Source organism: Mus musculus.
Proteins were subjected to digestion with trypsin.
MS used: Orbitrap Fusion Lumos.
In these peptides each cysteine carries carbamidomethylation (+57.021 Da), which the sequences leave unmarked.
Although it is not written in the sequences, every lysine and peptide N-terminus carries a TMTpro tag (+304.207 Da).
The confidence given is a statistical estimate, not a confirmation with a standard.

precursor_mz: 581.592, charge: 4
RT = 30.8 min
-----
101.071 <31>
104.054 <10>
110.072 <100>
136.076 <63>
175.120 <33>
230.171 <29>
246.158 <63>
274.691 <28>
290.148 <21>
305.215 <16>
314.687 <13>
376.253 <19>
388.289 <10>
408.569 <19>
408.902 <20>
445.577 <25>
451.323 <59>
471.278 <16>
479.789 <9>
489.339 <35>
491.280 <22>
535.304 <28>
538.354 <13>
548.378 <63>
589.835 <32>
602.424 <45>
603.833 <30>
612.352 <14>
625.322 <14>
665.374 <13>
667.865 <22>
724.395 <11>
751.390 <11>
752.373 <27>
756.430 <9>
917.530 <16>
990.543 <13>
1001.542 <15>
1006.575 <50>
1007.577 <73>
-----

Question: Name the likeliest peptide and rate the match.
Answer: ALLHSDQHQLLTNPK (0.99)

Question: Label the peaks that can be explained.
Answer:
  110.07 immonium H
  548.38 y2
  451.32 y1
  602.42 b3
  489.34 b2
  101.07 immonium Q
  603.83 b8^2+
  535.30 b7^2+
  274.69 y2^2+
  445.58 b9^3+
  667.87 b9^2+
  376.25 b1
  305.22 whole tag
  471.28 b6^2+
  612.35 y13^3+